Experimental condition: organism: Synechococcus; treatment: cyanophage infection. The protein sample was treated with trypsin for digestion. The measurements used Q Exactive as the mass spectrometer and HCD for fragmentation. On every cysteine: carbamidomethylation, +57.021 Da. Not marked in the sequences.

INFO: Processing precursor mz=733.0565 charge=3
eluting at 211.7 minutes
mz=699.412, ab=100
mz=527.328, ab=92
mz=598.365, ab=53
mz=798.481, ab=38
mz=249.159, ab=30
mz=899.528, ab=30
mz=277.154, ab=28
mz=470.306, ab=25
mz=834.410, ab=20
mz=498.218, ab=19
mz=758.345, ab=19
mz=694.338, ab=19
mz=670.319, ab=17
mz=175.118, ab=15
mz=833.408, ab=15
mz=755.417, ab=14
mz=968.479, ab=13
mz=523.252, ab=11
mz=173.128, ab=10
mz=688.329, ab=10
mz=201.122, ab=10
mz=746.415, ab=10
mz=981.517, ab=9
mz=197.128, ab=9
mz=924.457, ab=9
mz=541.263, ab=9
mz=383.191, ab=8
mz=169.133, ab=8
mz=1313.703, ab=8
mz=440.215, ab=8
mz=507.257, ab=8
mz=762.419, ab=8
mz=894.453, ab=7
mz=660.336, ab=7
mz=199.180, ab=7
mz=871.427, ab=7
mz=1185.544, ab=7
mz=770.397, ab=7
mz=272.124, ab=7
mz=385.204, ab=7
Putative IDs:
1. LYYTFPVGEN[+0.9840]LTVTAGPVVR, probable, 95%
Modifications: deamidation on N10
Elemental formula: C103H157N23O30
Monoisotopic mass: 2196.1467 Da
Mass error: +0.5 ppm
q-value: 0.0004
Order not fixed by the main ion series: L1-Y2, P6-V7, G8-N10, P17-V19
Peak assignments: 169.133 (int PV-CO) | 173.128 (int TV-CO) | 175.118 (y_1) | 197.128 (int PV) | 201.122 (int TV) | 249.159 (a_2) | 277.154 (b_2) | 383.191 (int PVGE) | 440.215 (b_3) | 470.306 (y_4) | 498.218 (int PVGEN[+0.9840]) | 523.252 (b_4-H2O) | 527.328 (y_5) | 541.263 (b_4) | 598.365 (y_6) | 660.336 (a_5) | 670.319 (b_5-H2O) | 688.329 (b_5) | 699.412 (y_7) | 746.415 (y_15-H2O++) | 755.417 (y_15++) | 798.481 (y_8) | 899.528 (y_9) | 1185.544 (b_10) | 1313.703 (y_13)